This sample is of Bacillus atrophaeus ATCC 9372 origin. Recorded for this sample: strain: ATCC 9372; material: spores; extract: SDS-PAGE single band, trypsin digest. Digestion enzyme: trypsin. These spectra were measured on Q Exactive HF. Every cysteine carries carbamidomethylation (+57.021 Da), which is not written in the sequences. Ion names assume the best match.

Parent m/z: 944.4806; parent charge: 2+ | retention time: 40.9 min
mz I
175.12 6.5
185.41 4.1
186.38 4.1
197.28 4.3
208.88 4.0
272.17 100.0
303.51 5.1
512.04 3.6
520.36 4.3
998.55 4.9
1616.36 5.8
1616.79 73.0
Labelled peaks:
* 175.12 = y1
* 272.17 = y2
* 998.55 = b9
* 1616.79 = b14
Rank 1: AVRETLAEKPNEYDPR, possible
Observed mass: 1886.947 Da